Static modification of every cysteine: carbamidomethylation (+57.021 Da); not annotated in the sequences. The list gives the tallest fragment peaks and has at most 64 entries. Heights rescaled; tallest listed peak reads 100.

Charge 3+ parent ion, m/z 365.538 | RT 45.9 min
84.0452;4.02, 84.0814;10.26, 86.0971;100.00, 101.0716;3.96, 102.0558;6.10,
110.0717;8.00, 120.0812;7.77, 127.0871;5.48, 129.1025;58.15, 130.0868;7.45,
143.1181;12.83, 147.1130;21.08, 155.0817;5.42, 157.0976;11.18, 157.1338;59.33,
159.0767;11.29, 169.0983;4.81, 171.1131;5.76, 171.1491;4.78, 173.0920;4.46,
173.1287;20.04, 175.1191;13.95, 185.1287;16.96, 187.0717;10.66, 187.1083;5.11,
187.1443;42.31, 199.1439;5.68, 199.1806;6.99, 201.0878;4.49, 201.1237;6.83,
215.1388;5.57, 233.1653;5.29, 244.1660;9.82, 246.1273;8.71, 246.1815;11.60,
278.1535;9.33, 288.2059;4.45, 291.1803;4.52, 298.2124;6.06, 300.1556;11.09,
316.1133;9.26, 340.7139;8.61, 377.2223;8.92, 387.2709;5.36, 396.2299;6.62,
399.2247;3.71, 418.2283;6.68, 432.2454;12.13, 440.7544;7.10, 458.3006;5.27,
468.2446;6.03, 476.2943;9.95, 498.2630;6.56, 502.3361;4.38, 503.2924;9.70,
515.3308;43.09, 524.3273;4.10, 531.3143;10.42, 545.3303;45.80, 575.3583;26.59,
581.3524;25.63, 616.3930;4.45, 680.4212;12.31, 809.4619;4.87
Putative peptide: VDAEVGHVIR, 0.99
Chemical formula: C47H79N15O15
Calculated mass: 1093.5880 Da
Bonds covered: 9 of 9
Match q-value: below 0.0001
Protein match: FAT atypical cadherin 1 (Fat1, A0A1L1SQU7)
Location: 2117-2126
Taxon: Mus musculus
Precursor neutral mass: 1093.592 Da
Labelled peaks:
E-H2O immonium	84.0452
L/I immonium	86.0971
E immonium	102.0558
H immonium	110.0717
y(1)	175.1191
a(2)	187.1083
y(2)	288.2059
y(5)^2+	291.1803
internal-AEV	300.1556
internal-DAE	316.1133
y(6)^2+	340.7139
y(3)	387.2709
y(7)-H2O^2+	396.2299
y(8)-NH3^2+	432.2454
y(8)^2+	440.7544
y(9)^2+	498.2630
y(4)	524.3273
y(5)	581.3524
y(6)	680.4212
y(7)	809.4619

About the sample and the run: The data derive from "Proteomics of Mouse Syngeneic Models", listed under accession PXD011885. Organism: Mus musculus. Experimental condition: strain: EMT6; tumor type: breast cancer; extract: membrane-enriched fraction. Protease: trypsin. The instrument was Q Exactive, and the fragmentation method was HCD.